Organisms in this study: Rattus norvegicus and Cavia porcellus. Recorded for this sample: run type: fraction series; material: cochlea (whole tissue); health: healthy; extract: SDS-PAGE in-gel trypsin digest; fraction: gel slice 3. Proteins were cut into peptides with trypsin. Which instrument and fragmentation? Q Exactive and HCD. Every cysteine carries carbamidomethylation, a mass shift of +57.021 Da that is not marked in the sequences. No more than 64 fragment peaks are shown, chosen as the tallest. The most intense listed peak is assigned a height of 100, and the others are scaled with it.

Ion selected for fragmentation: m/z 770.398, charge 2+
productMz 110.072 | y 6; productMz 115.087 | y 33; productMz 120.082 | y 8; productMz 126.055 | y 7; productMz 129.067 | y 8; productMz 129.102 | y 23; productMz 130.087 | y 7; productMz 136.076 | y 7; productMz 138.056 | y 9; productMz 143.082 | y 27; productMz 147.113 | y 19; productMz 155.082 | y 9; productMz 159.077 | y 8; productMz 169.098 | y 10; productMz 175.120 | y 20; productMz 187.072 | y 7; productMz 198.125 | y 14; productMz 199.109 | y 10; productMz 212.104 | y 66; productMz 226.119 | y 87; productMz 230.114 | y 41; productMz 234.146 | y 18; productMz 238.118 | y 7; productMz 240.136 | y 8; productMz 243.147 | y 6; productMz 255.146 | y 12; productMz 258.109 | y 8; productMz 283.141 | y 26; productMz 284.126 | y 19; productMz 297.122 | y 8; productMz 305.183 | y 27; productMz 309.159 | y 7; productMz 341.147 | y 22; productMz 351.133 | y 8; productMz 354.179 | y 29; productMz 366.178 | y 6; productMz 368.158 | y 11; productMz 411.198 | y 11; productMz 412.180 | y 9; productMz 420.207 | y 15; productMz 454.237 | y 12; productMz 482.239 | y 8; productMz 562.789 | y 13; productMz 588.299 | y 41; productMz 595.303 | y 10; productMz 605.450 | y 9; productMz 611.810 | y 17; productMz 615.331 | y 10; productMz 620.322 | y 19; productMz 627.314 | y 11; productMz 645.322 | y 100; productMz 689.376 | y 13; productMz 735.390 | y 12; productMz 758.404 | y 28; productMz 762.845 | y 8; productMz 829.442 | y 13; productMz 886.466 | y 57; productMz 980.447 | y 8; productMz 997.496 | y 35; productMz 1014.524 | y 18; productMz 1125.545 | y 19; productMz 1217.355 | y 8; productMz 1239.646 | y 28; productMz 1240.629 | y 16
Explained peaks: y1 147.11; y2 234.15; y3 305.18; y4 420.21; y6 588.30; y7 645.32; y8 758.40; y9 829.44; y10 886.47; y11 1014.52; y13 1239.65; y13++ 620.32; b2 143.08; b3 230.11; y1-H2O 129.10; y1-NH3 130.09; y7-H2O 627.31; y11-NH3 997.50; y12-H2O++ 562.79; y13-NH3++ 611.81; b3-H2O 212.10; b4-H2O 283.14; a2 115.09; int GA 129.07; int GP 155.08; int AS 159.08; int AP 169.10; int AD 187.07; int PQ-CO 198.13; int PQ 226.12; int ADA 258.11; int PAD 284.13; int GPAD 341.15; int PQQ 354.18; int PQQG 411.20; int PQQGA 482.24
Top candidate: AASAPQQGALGPADASK
Assignment confidence: 99%
PTMs: none
Formula: C64H106N20O24
Monoisotopic mass: 1538.7689 Da
Share of listed intensity explained: 77%
Bonds covered: 13 of 16
From protein: Filamin A (FLNA, A0A286XNP9)
Taxon: Cavia porcellus